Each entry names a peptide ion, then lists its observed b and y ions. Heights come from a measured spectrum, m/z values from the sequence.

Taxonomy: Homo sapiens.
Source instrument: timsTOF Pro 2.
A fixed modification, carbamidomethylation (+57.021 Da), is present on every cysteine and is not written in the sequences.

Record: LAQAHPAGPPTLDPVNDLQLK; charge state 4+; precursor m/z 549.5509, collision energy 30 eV
    261.145/520 "b5^2+"
    309.672/985 "b6^2+"
    521.277/257 "b11^2+"
    521.282/631 "y9^2+"
    521.283/999 "b5"
    577.819/798 "b12^2+"
    577.824/839 "y10^2+"
    628.348/812 "y11^2+"
    689.373/222 "b7"
    725.401/347 "y13^2+"
    790.415/430 "b16^2+"
    829.478/236 "y7"
    1154.632/472 "b12"
    1154.642/347 "y10"

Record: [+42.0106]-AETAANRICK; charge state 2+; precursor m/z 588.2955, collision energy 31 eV
    307.143/663 "y2"
    420.228/933 "y3"
    690.372/999 "y5"
    761.409/503 "y6"
    832.446/503 "y7"
    933.493/693 "y8"
    1062.536/744 "y9"

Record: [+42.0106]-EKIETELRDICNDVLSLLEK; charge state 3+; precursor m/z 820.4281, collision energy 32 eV
    589.356/806 "y5"
    595.808/555 "y10^2+"
    643.330/935 "b5"
    702.440/532 "y6"
    715.353/421 "b11^2+"
    787.914/777 "y13^2+"
    801.508/251 "y7"
    844.456/491 "y14^2+"
    959.501/602 "y16^2+"
    1024.022/999 "y17^2+"
    1030.578/152 "y9"
    1080.564/432 "y18^2+"
    1190.609/567 "y10"

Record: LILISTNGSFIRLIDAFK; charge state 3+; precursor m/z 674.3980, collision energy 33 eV
    593.329/821 "y5"
    658.390/643 "b12^2+"
    784.925/838 "y14^2+"
    841.467/796 "y15^2+"
    898.009/999 "y16^2+"
    975.599/491 "y8"

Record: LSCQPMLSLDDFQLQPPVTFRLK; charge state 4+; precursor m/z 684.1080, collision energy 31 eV
    416.298/659 "y3"
    479.298/812 "y8^2+"
    489.213/666 "b4"
    563.366/386 "y4"
    586.265/699 "b5"
    599.869/786 "y10^2+"
    663.898/280 "y11^2+"
    664.414/612 "y5"
    717.306/60 "b6"
    737.432/546 "y12^2+"
    794.946/999 "y13^2+"
    830.390/566 "b7"
    852.459/599 "y14^2+"
    860.535/133 "y7"
    909.001/599 "y15^2+"
    917.422/306 "b8"
    952.517/746 "y16^2+"
    957.588/779 "y8"
    1009.060/773 "y17^2+"
    1030.506/553 "b9"
    1085.647/553 "y9"
    1123.106/426 "y19^2+"
    1198.731/326 "y10"
    1260.560/360 "b11"

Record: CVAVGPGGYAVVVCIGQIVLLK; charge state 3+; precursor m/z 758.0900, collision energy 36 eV
    260.106/330 "b2"
    331.143/278 "b3"
    373.281/310 "y3"
    430.212/469 "b4"
    442.302/388 "y8^2+"
    472.349/202 "y4"
    487.233/286 "b5"
    522.318/317 "y9^2+"
    571.852/375 "y10^2+"
    584.286/396 "b6"
    585.433/231 "y5"
    621.386/218 "y11^2+"
    641.308/372 "b7"
    698.329/399 "b8"
    713.492/322 "y6"
    770.513/999 "y7"
    861.392/286 "b9"
    883.598/304 "y8"
    893.518/241 "y17^2+"
    922.029/566 "y18^2+"
    932.429/482 "b10"
    971.563/268 "y19^2+"
    1007.082/244 "y20^2+"
    1031.498/296 "b11"
    1043.628/454 "y9"
    1056.616/155 "y21^2+"
    1130.566/252 "b12"
    1142.697/430 "y10"
    1229.635/328 "b13"
    1241.765/233 "y11"
    1340.833/205 "y12"
    1389.665/181 "b14"
    1559.771/315 "b16"

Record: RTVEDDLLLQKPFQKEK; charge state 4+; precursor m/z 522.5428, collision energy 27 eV
    357.224/293 "b3"
    452.766/340 "y7^2+"
    486.267/285 "b4"
    516.795/617 "y8^2+"
    573.338/948 "y9^2+"
    592.320/261 "b10^2+"
    601.294/265 "b5"
    629.880/999 "y10^2+"
    679.377/129 "y5"
    686.422/597 "y11^2+"
    716.321/531 "b6"
    743.935/492 "y12^2+"
    776.430/562 "y6"
    778.428/285 "b13^2+"
    801.448/219 "y13^2+"
    829.405/847 "b7"
    904.525/293 "y7"
    906.504/246 "b15^2+"
    942.489/160 "b8"

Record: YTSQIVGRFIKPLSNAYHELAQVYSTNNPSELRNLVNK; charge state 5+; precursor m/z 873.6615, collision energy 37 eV
    360.224/288 "y3"
    480.209/71 "b4"
    583.322/367 "b10^2+"
    585.336/418 "y10^2+"
    642.357/325 "y11^2+"
    647.369/82 "b11^2+"
    749.383/24 "b7"
    793.418/238 "y14^2+"
    856.536/182 "y7"
    874.950/999 "y15^2+"
    924.484/188 "y16^2+"
    970.025/278 "b17^2+"
    988.513/267 "y17^2+"
    1024.032/219 "y18^2+"
    1072.611/156 "y9"
    1080.574/262 "y19^2+"
    1145.095/375 "y20^2+"
    1165.636/26 "b10"
    1213.625/137 "y21^2+"
    1259.166/127 "b22^2+"